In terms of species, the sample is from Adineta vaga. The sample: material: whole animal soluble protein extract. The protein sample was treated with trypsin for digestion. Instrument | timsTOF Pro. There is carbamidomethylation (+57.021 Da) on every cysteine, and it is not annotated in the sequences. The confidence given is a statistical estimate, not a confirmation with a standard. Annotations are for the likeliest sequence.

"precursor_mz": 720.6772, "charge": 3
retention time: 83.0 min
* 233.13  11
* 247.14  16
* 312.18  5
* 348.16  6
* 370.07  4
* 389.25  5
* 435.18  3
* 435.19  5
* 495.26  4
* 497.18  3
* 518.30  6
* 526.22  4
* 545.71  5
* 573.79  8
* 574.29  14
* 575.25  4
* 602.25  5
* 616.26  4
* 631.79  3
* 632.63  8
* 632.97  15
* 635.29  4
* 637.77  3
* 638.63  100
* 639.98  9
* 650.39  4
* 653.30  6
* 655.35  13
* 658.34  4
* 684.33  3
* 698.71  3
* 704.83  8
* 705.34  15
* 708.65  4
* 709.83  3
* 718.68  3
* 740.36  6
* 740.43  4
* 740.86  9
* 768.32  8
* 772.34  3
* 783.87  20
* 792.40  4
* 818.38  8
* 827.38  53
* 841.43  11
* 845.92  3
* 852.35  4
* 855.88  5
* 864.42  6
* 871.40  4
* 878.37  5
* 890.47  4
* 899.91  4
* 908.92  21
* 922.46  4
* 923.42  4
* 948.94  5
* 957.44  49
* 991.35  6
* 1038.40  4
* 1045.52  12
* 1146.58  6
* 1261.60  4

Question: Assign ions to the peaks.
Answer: 389.25 [y3 +LTR], 518.30 [y4 +E], 655.35 [y5 +H], 841.43 [y6 +W], 1045.52 [y8 +GF], 1146.58 [y9 +T], 573.79 [y9(2+)], 1261.60 [y10 +D], 704.83 [y11(2+) +F], 740.36 [y12(2+) +A], 783.87 [y13(2+) +S], 827.38 [y14(2+) +S], 908.92 [y15(2+) +Y], 957.44 [y16(2+) +P], 638.63 [y16(3+)], 247.14 [b2 +FV], 818.38 [y14-18(2+)], 899.91 [y15-18(2+)], 948.94 [y16-17(2+)], 348.16 [internal PYS], 740.86 [y12(2+)+i]

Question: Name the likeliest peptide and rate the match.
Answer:
* FVPYSSAFDTGFWHELTR (99%)